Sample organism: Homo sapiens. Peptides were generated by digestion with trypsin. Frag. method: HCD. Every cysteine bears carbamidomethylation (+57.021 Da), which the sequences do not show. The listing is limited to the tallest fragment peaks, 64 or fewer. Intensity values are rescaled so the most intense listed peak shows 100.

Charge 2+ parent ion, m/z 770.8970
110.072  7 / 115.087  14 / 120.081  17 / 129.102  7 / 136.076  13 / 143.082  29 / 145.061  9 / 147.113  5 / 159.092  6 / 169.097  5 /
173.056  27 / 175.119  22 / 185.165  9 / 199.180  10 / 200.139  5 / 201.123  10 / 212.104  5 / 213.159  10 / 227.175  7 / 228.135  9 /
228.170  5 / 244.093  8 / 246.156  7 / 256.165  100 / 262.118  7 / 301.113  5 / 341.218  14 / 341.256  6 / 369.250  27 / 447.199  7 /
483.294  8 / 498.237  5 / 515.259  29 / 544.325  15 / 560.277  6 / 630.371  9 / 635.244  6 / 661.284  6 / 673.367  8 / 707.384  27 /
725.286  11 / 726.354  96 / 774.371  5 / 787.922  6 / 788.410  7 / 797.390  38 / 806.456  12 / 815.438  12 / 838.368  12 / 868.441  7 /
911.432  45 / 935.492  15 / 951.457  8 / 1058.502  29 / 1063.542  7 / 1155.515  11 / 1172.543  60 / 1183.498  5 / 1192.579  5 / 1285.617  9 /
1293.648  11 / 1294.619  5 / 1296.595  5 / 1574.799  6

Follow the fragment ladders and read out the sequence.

The precursor's neutral mass is 1539.779 Da, given m/z 770.8970 and charge 2+.

y ladder from the C-terminus, baseline water + proton = 19.018:
y1 175.119: +156.101 = R
y ion 515.259: +340.140 = a gap (residues unknown)
y ion 726.354: +211.095 = a gap (could be N + P, in either order)
y ion 797.390: +71.036 = A
y ion 911.432: +114.042 = N
y ion 1058.502: +147.070 = F
y ion 1172.543: +114.041 = N
y ion 1285.617: +113.074 = L/I
Step from the final y ion to the whole peptide (MH+): 255.17 = a gap (could be R + V, in either order)

b series, N-terminal end first, starting from the mass of a proton (1.007):
b ion 143.082: +142.075 = tentatively A + A
b ion 256.165: +113.083 = L/I
b ion 369.250: +113.085 = L/I
b ion 483.294: +114.044 = N
b ion 815.438: +332.144 = a gap (residues unknown)

What the steps support is [142.075 Da]LLNFNA[211.095 Da][340.140 Da]R; they leave the rest open. L stands for leucine or isoleucine, which have the same mass.

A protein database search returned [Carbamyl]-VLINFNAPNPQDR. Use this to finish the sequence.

[Carbamyl]-V accounts for the 142.075 gap (calc. 142.074).
PN accounts for the 211.095 gap (calc. 211.096).
PQD accounts for the 340.140 gap (calc. 340.138).
Calculated mass 1539.779 Da; observed 1539.779 Da.

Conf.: high
Labelled peaks:
- 256.165: b(2)
- 726.354: y(6)
- 1172.543: y(10)
- 911.432: y(8)
- 797.390: y(7)
- 1058.502: y(9)
- 515.259: y(4)
- 143.082: b(1)
- 369.250: b(3)
- 175.119: y(1)
- 120.081: immonium F
- 341.218: int. LIN
- 115.087: a(1)
- 815.438: b(7)
- 1155.515: y(10)-NH3
- 199.180: int. LI-CO
- 228.135: int. IN
- 1285.617: y(11)
- 483.294: b(4)
- 244.093: int. QD
- 227.175: int. LI
- 447.199: int. NFNA
- 262.118: int. NF
- 341.256: a(3)
- 228.170: a(2)
- 169.097: int. AP
- 200.139: int. IN-CO
- 212.104: int. PN